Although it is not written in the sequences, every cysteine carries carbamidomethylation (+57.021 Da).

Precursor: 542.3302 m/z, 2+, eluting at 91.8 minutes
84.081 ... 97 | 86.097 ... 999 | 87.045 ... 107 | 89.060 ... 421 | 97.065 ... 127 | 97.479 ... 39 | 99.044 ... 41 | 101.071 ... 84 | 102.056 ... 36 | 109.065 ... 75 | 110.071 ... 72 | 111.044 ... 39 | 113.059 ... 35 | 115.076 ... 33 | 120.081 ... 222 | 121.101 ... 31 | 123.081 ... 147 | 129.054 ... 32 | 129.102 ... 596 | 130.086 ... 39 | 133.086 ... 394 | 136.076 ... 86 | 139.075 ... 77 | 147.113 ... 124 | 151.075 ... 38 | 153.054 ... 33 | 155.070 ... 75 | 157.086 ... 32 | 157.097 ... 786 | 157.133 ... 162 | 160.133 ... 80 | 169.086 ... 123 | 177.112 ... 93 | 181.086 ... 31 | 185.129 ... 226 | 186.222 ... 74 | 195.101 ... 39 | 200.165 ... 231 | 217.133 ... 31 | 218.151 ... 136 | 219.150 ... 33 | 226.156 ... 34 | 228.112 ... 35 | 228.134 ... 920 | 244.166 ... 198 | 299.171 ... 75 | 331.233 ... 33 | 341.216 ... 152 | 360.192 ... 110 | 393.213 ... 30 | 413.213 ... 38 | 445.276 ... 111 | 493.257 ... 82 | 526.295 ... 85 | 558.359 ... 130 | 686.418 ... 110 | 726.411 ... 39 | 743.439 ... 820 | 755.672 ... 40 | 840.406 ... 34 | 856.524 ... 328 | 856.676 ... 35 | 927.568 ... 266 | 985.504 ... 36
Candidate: (carb)-LALGQINIAK
Assignment confidence: 99%
PTMs: carbamylation on the N-terminus; Molecular formula: C48H86N14O14; Theoretical neutral mass: 1082.6448 Da; Precursor error: +1.0 ppm; Protein match: GTP-binding protein 4 (GTPBP4, Q9BZE4); Position in protein: 94-103; Taxon: Homo sapiens; Precursor neutral mass: 1082.646 Da; Order not fixed by the main ion series: none
Identified fragments: 84.081 immonium K-NH3; 86.097 immonium L/I; 101.071 immonium Q; 129.102 a1; 130.086 y1-NH3; 147.113 y1; 157.097 b1; 157.133 AL-CO internal; 185.129 AL internal; 218.151 y2; 228.134 b2; 299.171 LGQ internal; 331.233 y3; 341.216 b3; 413.213 GQIN internal; 445.276 y4; 526.295 b5; 558.359 y5; 686.418 y6; 726.411 y7-NH3; 743.439 y7; 856.524 y8; 927.568 y9

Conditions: Species of origin: Homo sapiens. Sample conditions: strain: U2OS; treatment: hydroxyurea; time: 24 h; extract: His10-SUMO-2 conjugate purification (denaturing). Digestion of the proteins employed trypsin. Fragmentation type: HCD.